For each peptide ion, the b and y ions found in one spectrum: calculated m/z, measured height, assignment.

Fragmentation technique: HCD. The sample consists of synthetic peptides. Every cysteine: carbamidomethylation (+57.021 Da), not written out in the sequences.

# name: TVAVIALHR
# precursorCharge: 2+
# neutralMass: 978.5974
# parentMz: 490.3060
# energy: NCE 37
175.119 29 (y1)
201.123 63 (b2)
248.653 1 (y4++)
272.160 42 (b3)
305.195 6 (y5++)
312.178 9 (y2)
354.729 2 (y6++)
371.229 5 (b4)
390.248 1 (y7++)
425.262 14 (y3)
439.782 1 (y8++)
496.299 43 (y4)
555.350 1 (b6)
609.383 63 (y5)
708.452 30 (y6)
779.489 100 (y7)
878.557 1 (y8)
END

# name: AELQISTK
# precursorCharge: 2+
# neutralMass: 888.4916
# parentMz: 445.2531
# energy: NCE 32
147.113 13 (y1)
201.087 71 (b2)
248.160 16 (y2)
288.671 1 (y5++)
314.171 6 (b3)
335.193 59 (y3)
345.213 5 (y6++)
448.277 52 (y4)
576.335 38 (y5)
689.419 100 (y6)
818.462 12 (y7)
END

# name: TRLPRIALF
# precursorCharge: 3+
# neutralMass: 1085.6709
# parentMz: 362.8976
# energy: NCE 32
166.086 72 (y1)
258.156 4 (b2)
312.701 54 (b5++)
369.243 28 (b6++)
371.240 4 (b3)
404.761 100 (b7++)
461.303 27 (b8++)
737.478 3 (b6)
808.515 11 (b7)
END

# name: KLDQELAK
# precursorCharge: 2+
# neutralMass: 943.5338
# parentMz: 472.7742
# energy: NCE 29
147.113 100 (y1)
218.150 15 (y2)
331.234 14 (y3)
357.213 10 (b3)
614.314 9 (b5)
703.362 82 (y6)
798.436 11 (b7)
816.446 85 (y7)
END

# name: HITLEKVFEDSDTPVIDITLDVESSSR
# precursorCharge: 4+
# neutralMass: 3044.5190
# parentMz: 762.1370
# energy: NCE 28
175.119 22 (y1)
251.150 18 (b2)
262.151 12 (y2)
349.183 14 (y3)
436.215 31 (y4)
446.722 6 (y8++)
538.267 5 (b14+++)
565.258 45 (y5)
571.289 7 (b15+++)
594.325 5 (b5)
606.817 5 (b10++)
608.984 7 (b16+++)
664.326 39 (y6)
685.021 4 (b18+++)
707.846 9 (b12++)
718.704 44 (b19+++)
758.370 78 (b13++)
779.353 100 (y7)
806.896 13 (b14++)
856.430 78 (b15++)
892.437 56 (y8)
912.973 28 (b16++)
970.486 82 (b17++)
993.485 64 (y9)
1027.028 11 (b18++)
1077.552 5 (b19++)
1106.569 7 (y10)
1221.596 12 (y11)
1515.733 11 (b13)
END

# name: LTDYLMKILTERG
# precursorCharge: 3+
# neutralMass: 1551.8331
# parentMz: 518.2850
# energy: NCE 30
116.574 5 (y2++)
215.139 17 (b2)
361.183 6 (y3)
408.751 9 (y7++)
462.231 26 (y4)
474.271 9 (y8++)
493.229 7 (b4)
530.813 12 (y9++)
575.315 39 (y5)
612.344 34 (y10++)
669.858 71 (y11++)
688.399 33 (y6)
720.382 100 (y12++)
816.494 23 (y7)
947.534 23 (y8)
1060.618 7 (y9)
END

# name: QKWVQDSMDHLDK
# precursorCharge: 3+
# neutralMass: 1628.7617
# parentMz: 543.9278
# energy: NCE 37
147.113 100 (y1)
222.124 51 (b3++)
256.645 16 (y4++)
257.161 9 (b2)
262.140 65 (y2)
314.158 6 (y5++)
375.224 57 (y3)
379.679 8 (y6++)
423.195 15 (y7++)
443.240 22 (b3)
480.708 7 (y8++)
512.283 93 (y4)
542.309 13 (b4)
544.737 4 (y9++)
627.310 72 (y5)
751.359 5 (y12++)
758.350 33 (y6)
845.382 43 (y7)
960.409 53 (y8)
1088.468 13 (y9)
1187.536 10 (y10)
END

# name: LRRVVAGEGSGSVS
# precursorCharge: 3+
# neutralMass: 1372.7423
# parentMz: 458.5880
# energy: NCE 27
106.050 23 (y1)
205.118 4 (y2)
441.269 2 (b8++)
469.780 3 (b9++)
513.296 4 (b10++)
541.807 17 (b11++)
552.786 1 (y12++)
585.323 100 (b12++)
634.857 39 (b13++)
END